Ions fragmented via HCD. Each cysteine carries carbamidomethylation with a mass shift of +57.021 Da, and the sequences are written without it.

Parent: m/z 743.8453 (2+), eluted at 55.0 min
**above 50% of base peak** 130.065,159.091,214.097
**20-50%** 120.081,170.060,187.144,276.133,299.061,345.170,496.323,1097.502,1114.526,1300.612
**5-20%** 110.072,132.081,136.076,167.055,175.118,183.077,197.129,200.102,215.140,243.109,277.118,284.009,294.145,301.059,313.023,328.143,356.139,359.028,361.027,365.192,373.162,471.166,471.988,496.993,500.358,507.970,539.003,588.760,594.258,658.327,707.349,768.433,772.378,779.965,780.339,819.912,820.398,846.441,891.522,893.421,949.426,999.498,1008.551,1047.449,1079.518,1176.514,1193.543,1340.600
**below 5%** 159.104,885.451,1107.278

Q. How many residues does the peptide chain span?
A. Peptide length = 11 residues.

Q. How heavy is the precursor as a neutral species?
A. In daltons, 1485.676, from (m/z − 1.00728) × 2.

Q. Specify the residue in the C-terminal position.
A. Phenylalanine, written F.

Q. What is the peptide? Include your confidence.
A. {"WWDNLNHLNQF": 0.99}

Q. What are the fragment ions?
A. 294.145 [y2], 658.327 [y5], 772.378 [y6], 885.451 [y7], 999.498 [y8], 1114.526 [y9], 1300.612 [y10], 373.162 [b2], 1079.518 [b8], 1193.543 [b9], 276.133 [y2-H2O], 277.118 [y2-NH3], 1097.502 [y9-NH3], 1176.514 [b9-NH3], 588.760 [b9-NH3++], 345.170 [a2], 365.192 [LNH internal], 110.072 [imm. H], 120.081 [imm. F], 159.091 [imm. W]

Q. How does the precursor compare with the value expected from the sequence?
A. A theoretical m/z of 743.8468 puts the error at -1.9 ppm.